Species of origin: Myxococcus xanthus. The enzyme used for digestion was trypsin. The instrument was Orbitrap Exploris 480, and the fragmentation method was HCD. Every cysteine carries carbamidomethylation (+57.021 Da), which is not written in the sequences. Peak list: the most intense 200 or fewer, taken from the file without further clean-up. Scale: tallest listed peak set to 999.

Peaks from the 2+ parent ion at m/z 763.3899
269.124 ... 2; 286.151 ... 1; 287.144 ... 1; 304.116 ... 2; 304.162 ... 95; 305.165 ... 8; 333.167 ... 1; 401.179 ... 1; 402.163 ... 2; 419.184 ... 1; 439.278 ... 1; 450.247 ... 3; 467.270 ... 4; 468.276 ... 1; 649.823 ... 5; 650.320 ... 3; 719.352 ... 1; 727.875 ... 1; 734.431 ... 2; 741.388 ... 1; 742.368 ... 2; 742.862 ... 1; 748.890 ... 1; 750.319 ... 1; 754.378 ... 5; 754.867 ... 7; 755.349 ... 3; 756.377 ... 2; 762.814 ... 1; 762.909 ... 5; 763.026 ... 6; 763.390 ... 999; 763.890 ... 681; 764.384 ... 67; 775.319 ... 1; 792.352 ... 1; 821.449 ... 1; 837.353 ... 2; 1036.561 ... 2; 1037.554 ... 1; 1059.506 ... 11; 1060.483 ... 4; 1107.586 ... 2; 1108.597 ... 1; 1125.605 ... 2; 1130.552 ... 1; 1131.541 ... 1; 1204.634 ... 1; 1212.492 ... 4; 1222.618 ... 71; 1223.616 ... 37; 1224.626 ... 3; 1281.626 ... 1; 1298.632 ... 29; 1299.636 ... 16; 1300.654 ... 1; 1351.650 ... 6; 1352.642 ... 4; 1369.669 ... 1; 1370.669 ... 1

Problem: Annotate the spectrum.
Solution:
| m/z | ion |
|---|---|
| 304.162 | y2 +ER |
| 419.184 | y3 +D |
| 792.352 | y8 |
| 1059.506 | y11 +PAV |
| 1130.552 | y12 +A |
| 1298.632 | y14 +PA |
| 649.823 | y14 2+ |
| 727.875 | y15 2+ +R |
| 467.270 | b5 |
| 734.431 | b8 +PAV |
| 821.449 | b9 +S |
| 1036.561 | b12 +SGA |
| 1107.586 | b13 +A |
| 1222.618 | b14 +D |
| 1351.650 | b15 +E |
| 286.151 | y2-H2O |
| 401.179 | y3-H2O |
| 402.163 | y3-NH3 |
| 775.319 | y8-NH3 |
| 1281.626 | y14-NH3 |
| 719.352 | y15-NH3 2+ |
| 450.247 | b5-NH3 |
| 439.278 | a5 |
| 754.378 | precursor-H2O 2+ |
| 754.867 | precursor-NH3 2+ |
| 763.390 | precursor 2+ |
| 305.165 | y2 M+1 |
| 468.276 | b5 M+1 |
| 650.320 | y14 2+ M+1 |
| 763.890 | precursor 2+ M+1 |
| 1108.597 | b13 M+1 |
| 1223.616 | b14 M+1 |
| 1224.626 | b14 M+2 |
| 1299.636 | y14 M+1 |
| 1352.642 | b15 M+1 |

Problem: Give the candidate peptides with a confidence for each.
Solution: ARPAAPAVSSGAADER (confident, 99%)

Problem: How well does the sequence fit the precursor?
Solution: Since the calculated m/z is 763.3895, the error works out to +0.5 ppm.